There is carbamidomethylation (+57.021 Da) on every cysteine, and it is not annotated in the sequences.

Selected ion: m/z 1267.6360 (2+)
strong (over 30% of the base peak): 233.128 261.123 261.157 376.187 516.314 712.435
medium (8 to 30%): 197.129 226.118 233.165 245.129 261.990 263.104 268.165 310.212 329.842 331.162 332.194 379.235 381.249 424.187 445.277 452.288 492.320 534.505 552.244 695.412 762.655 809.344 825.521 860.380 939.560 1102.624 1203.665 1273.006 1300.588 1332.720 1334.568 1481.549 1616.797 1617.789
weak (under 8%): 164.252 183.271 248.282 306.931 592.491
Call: LFDFPYYQQETYNLPVALANK (99%)
Elemental formula: C121H172N26O34
Matched intensity: 77%
Bonds covered: 11 of 20
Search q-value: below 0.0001
Protein match: AMP-dependent synthetase and ligase (Fjoh_4728, A5FAN8)
Residues: 7-27
Observed mass: 2533.257 Da
Peak labels: 197.129 int(PV) | 233.128 int(PY-CO) | 233.165 a2 | 245.129 int(FP) | 261.123 int(PY) | 261.157 b2 | 263.104 int(FD) | 268.165 int(PVA) | 310.212 int(LPV) | 332.194 y3 | 376.187 b3 | 381.249 int(LPVA) | 424.187 int(PYY) | 445.277 y4 | 452.288 int(PVALA) | 516.314 y5 | 552.244 int(PYYQ) | 695.412 y7-NH3 | 712.435 y7 | 809.344 int(PYYQQE) | 825.521 y8 | 939.560 y9 | 1102.624 y10 | 1203.665 y11 | 1332.720 y12

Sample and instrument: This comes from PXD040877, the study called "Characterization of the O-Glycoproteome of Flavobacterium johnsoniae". Species sampled: Flavobacterium johnsoniae UW101. Experimental condition: strain: UW101; extract: SDS-PAGE gel bands, trypsin digest. Protease for the digest: trypsin. The measurements were made on Orbitrap Fusion Lumos.